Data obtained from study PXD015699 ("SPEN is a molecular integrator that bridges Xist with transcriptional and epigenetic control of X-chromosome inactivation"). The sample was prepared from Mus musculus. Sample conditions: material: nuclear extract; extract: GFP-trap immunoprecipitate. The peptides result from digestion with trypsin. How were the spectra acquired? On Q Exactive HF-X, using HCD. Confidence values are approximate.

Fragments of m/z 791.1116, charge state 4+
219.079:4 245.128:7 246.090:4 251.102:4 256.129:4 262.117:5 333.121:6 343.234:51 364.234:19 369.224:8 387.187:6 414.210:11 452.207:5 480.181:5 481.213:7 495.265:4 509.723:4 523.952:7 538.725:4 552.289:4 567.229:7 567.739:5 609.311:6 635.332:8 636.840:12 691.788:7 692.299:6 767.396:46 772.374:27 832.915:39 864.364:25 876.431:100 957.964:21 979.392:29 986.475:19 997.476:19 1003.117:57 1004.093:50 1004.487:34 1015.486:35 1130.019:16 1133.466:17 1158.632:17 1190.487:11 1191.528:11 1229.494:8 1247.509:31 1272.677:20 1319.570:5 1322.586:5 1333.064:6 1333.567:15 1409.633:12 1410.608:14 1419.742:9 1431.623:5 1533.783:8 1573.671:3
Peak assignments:
m/z 343.23: y3
m/z 1158.63: y11
m/z 1272.68: y12
m/z 636.84: y12^2
m/z 1419.74: y13
m/z 1533.78: y14
m/z 767.40: y14^2
m/z 832.92: y15^2
m/z 876.43: y16^2
m/z 957.96: y17^2
m/z 986.48: y18^2
m/z 1130.02: y21^2
m/z 1003.12: y28^3
m/z 495.27: b5
m/z 552.29: b6
m/z 609.31: b7
m/z 772.37: b8
m/z 452.21: b9^2
m/z 509.72: b10^2
m/z 1133.47: b11
m/z 1190.49: b12
m/z 1247.51: b13
m/z 1229.49: b13-18
m/z 219.08: int. SM
m/z 246.09: int. MN
m/z 251.10: int. YS
m/z 262.12: int. NF
m/z 333.12: int. SMN
Top candidate: GPPSRGGYMDDGGYSMNFNMSSSRGPLPVK [very strong, 99%]
Formula: C134H205N39O44S3 | Theoretical neutral mass: 3160.4165 Da | Error: +0.3 ppm | Precursor neutral mass: 3160.417 Da